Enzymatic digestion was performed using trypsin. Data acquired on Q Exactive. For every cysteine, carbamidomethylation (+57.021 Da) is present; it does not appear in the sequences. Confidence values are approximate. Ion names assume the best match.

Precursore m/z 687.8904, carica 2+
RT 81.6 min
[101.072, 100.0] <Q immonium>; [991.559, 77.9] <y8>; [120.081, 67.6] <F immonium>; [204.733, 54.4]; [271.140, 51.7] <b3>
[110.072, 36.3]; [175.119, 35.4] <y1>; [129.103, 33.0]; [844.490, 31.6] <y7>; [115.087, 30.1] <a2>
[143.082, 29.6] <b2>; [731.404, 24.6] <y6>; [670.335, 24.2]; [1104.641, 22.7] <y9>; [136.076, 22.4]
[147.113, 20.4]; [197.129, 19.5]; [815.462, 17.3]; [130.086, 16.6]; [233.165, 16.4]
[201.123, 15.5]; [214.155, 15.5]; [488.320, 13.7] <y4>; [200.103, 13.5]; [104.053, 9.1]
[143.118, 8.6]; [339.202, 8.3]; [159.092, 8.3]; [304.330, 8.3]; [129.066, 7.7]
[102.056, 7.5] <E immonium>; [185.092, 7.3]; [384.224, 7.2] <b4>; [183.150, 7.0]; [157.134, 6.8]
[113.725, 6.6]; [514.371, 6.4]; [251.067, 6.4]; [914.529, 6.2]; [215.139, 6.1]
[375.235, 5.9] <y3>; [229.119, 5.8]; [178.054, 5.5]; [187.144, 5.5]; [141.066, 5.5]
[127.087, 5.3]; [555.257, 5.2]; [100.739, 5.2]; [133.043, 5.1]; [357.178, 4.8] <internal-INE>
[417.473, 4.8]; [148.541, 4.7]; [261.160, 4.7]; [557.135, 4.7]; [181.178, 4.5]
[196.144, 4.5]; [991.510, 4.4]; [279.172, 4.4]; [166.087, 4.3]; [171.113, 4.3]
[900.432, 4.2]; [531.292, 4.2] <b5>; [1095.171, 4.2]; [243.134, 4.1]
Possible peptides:
1) AAQIFINELSLR 99%
Modified residues: none
Matched intensity: 50%
Bond coverage: 8 of 11
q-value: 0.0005
Measured neutral mass: 1373.766 Da
Residues whose order the peaks leave open: N7-E8, S10-L11